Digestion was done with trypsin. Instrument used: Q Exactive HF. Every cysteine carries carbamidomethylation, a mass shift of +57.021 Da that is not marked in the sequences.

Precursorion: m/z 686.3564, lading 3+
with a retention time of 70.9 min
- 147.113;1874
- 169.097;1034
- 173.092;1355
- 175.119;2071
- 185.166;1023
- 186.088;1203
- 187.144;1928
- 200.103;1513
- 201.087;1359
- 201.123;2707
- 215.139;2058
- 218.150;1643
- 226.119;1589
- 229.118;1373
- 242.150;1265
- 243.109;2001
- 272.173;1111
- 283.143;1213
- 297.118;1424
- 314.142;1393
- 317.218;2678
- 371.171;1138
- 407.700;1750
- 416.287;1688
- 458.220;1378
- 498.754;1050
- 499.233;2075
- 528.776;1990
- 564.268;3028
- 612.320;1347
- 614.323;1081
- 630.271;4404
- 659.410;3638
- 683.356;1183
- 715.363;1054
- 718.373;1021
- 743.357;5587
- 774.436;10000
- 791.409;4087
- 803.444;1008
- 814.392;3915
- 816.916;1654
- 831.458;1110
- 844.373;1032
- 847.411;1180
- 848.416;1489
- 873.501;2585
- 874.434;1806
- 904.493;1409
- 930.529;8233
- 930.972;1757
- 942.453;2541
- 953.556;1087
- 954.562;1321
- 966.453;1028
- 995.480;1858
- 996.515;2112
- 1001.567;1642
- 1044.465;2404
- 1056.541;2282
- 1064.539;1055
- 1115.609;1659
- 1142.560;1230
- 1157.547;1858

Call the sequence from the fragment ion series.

Precursor: m/z 686.3564; charge: 3+; neutral mass: 2056.047 Da.

y series, reading in from the C-terminus, initial value water plus a proton (19.018):
y1 147.113: +128.095 = K
y2 218.150: +71.037 = A
y3 317.218: +99.068 = V
y4 416.287: +99.069 = V
y 659.410: +243.123 = tentatively D + K, or R + S, order unknown
y 774.436: +115.026 = D
y 873.501: +99.065 = V
y 930.529: +57.028 = G
y 1001.567: +71.038 = A
y 1115.609: +114.042 = N
Difference between MH+ and the last y ion: 941.45 = an unread stretch

b series | from N-terminus | start H+ (1.007):
b 630.271: +629.264 = an unread stretch
b 743.357: +113.086 = L/I
b 814.392: +71.035 = A
b 942.453: +128.061 = Q

Result: (629.264 Da)LAQNAGVD(243.123 Da)VVAK, incomplete where a mass is shown. Each L may be isoleucine.

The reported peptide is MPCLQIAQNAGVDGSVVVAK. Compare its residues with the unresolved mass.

Gap 629.264 -> MPC[+57.0215]LQ (629.267)
Gap 243.123 -> GSV (243.122)
Calculated mass 2056.045 Da; observed 2056.047 Da.

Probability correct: 99%
Annotation: 147.113 y1, 218.150 y2, 317.218 y3, 416.287 y4, 659.410 y7, 774.436 y8, 873.501 y9, 930.529 y10, 1001.567 y11, 1115.609 y12, 630.271 b5, 743.357 b6, 814.392 b7, 942.453 b8, 201.123 y2-NH3, 715.363 a6, 186.088 NA internal, 200.103 AQ internal, 242.150 LQ internal, 243.109 QN internal, 499.233 PCLQ internal, 612.320 PCLQI internal, 683.356 PCLQIA internal